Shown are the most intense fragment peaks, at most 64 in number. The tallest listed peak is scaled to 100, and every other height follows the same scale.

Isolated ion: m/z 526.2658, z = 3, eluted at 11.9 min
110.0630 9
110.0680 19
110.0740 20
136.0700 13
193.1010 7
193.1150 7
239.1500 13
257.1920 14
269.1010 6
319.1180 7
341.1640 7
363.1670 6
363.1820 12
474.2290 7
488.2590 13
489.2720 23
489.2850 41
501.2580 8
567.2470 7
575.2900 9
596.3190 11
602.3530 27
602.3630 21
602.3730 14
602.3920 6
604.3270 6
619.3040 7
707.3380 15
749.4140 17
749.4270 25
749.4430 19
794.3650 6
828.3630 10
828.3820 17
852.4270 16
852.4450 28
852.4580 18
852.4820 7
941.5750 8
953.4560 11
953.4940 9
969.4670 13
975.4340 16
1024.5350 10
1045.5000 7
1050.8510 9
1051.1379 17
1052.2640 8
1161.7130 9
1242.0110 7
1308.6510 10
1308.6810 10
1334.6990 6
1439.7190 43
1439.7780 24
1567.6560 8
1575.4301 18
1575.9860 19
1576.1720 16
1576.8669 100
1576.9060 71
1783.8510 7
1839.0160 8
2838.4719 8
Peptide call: HMRQATCFLGRSIG
Confidence in the match: 0.99
Molecular formula: C66H109N23O18S2
Theoretical neutral mass: 1575.7762 Da
Backbone bonds with an ion: 8 of 13
Neutral mass: 1575.776 Da
Fragment matches:
110.0630 9 unassigned
110.0680 19 unassigned
110.0740 20 Imm-H
136.0700 13 unassigned
193.1010 7 unassigned
193.1150 7 unassigned
239.1500 13 unassigned
257.1920 14 unassigned
269.1010 6 b2+
319.1180 7 unassigned
341.1640 7 unassigned
363.1670 6 unassigned
363.1820 12 b6++
474.2290 7 unassigned
488.2590 13 unassigned
489.2720 23 y5+
489.2850 41 unassigned
501.2580 8 unassigned
567.2470 7 unassigned
575.2900 9 unassigned
596.3190 11 unassigned
602.3530 27 unassigned
602.3630 21 y6+
602.3730 14 unassigned
602.3920 6 unassigned
604.3270 6 unassigned
619.3040 7 unassigned
707.3380 15 b6-H2O+
749.4140 17 unassigned
749.4270 25 y7+
749.4430 19 unassigned
794.3650 6 unassigned
828.3630 10 b7+
828.3820 17 unassigned
852.4270 16 unassigned
852.4450 28 y8+
852.4580 18 unassigned
852.4820 7 unassigned
941.5750 8 unassigned
953.4560 11 unassigned
953.4940 9 y9+
969.4670 13 unassigned
975.4340 16 b8+
1024.5350 10 y10+
1045.5000 7 unassigned
1050.8510 9 unassigned
1051.1379 17 unassigned
1052.2640 8 unassigned
1161.7130 9 unassigned
1242.0110 7 unassigned
1308.6510 10 unassigned
1308.6810 10 y12+
1334.6990 6 unassigned
1439.7190 43 y13+
1439.7780 24 unassigned
1567.6560 8 unassigned
1575.4301 18 unassigned
1575.9860 19 unassigned
1576.1720 16 unassigned
1576.8669 100 unassigned
1576.9060 71 unassigned
1783.8510 7 unassigned
1839.0160 8 unassigned
2838.4719 8 unassigned

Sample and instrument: Taxon: Homo sapiens. Sample details: run type: fraction series; strain: IHW09060; material: HLA-homozygous B lymphoblastoid cells; medium: RPMI with 15% fetal bovine serum and sodium pyruvate; extract: HLA-DQ-bound peptides (SPVL3 antibody affinity eluate); fraction: RP-HPLC fraction 21. Digestion: none; peptides measured without protease treatment. The mass spectrometer was TripleTOF 5600.